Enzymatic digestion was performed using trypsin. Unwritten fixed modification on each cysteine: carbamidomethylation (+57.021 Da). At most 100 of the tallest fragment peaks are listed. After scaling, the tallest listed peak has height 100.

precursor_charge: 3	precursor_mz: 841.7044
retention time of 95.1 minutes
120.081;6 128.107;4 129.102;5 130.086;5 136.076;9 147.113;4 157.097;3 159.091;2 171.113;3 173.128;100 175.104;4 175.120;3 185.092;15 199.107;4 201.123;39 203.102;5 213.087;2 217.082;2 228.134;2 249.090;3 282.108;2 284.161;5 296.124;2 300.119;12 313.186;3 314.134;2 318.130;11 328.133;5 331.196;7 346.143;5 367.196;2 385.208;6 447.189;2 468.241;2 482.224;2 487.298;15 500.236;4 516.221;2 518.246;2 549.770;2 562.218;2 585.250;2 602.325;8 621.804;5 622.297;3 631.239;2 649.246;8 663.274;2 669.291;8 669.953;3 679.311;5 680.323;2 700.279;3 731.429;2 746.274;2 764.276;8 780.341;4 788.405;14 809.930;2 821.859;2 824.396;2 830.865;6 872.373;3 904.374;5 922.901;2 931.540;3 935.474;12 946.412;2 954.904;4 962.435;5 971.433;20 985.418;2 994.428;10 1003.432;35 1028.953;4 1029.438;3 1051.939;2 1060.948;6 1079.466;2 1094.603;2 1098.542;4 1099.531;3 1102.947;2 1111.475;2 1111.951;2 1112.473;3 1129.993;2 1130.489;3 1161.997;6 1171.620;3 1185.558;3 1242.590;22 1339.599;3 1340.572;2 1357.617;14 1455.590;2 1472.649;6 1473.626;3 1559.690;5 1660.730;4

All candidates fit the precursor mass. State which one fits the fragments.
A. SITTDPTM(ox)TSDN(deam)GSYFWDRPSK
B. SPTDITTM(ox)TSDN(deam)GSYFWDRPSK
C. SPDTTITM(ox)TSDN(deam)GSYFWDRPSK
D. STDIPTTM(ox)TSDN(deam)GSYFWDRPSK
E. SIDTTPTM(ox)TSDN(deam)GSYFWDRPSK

SITTDPTM(ox)TSDN(deam)GSYFWDRPSK, listed as A.

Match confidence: almost certain
Peak assignments: {"y1": 147.113, "y3": 331.196, "y4": 487.298, "y5": 602.325, "y6": 788.405, "y7": 935.474, "y7^2+": 468.241, "y8": 1098.542, "y8^2+": 549.770, "y9": 1185.558, "y10": 1242.590, "y10^2+": 621.804, "y11": 1357.617, "y11^2+": 679.311, "y12": 1472.649, "y13": 1559.690, "y13^2+": 780.341, "y14": 1660.730, "y14^2+": 830.865, "y15^2+": 904.374, "y16^2+": 954.904, "y17^2+": 1003.432, "y18^2+": 1060.948, "y19^2+": 1111.475, "y20^2+": 1161.997, "b2": 201.123, "b5": 518.246, "y1-H2O": 129.102, "y1-NH3": 130.086, "y3-H2O": 313.186, "y3-H2O^2+": 157.097, "y11-H2O": 1339.599, "y14-H2O^2+": 821.859, "y17-CH4SO^2+": 971.433, "y17-H2O^2+": 994.428, "y18-CH4SO^2+": 1028.953, "y18-H2O^2+": 1051.939, "y19-CH4SO^2+": 1079.466, "y19-NH3^2+": 1102.947, "y20-CH4SO^2+": 1129.993, "b3-H2O": 284.161, "b4-H2O": 385.208, "b5-H2O": 500.236, "b9-H2O": 946.412, "a2": 173.128, "int PT-CO": 171.113, "int PS": 185.092, "int PT": 199.107, "int TT": 203.102, "int DP": 213.087, "int TD": 217.082, "int TM(ox)": 249.090, "int TDP-H2O": 296.124, "int TTD-H2O": 300.119, "int TDP": 314.134, "int TTD": 318.130, "int PTM(ox)-H2O": 328.133, "int PTM(ox)": 346.143, "int PTM(ox)T": 447.189, "int PTM(ox)TSD": 649.246, "Imm-F": 120.081, "Imm-Y": 136.076, "Imm-W": 159.091, "y20-CH4SO^2+ 13C": 1130.489}